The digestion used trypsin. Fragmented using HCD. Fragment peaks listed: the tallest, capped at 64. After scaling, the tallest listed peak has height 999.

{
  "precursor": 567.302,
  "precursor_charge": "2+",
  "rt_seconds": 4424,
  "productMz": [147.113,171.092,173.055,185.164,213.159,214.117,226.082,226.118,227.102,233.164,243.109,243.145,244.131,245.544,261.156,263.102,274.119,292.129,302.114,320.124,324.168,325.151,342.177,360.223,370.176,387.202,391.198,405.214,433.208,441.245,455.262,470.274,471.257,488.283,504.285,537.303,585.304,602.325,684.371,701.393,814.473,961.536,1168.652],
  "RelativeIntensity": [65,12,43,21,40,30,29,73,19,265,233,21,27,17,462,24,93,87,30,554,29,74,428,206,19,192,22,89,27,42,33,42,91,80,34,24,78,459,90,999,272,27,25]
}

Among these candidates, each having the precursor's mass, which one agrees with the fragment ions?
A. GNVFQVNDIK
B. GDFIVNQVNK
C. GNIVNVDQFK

Choice B (GDFIVNQVNK). Number of matched b and y ions: 1 for A, 11 for B and 1 for C.

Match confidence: 0.99
Matched peaks: 147.113 -> y1; 173.055 -> b2; 185.164 -> IV-28 internal; 213.159 -> IV internal; 214.117 -> VN internal; 243.109 -> NQ internal; 243.145 -> y2-18; 244.131 -> y2-17; 261.156 -> y2; 263.102 -> DF internal; 292.129 -> a3; 302.114 -> b3-18; 320.124 -> b3; 342.177 -> VNQ internal; 360.223 -> y3; 405.214 -> a4; 433.208 -> b4; 441.245 -> VNQV internal; 455.262 -> IVNQ internal; 470.274 -> y4-18; 471.257 -> y4-17; 488.283 -> y4; 585.304 -> y5-17; 602.325 -> y5; 684.371 -> y6-17; 701.393 -> y6; 814.473 -> y7; 961.536 -> y8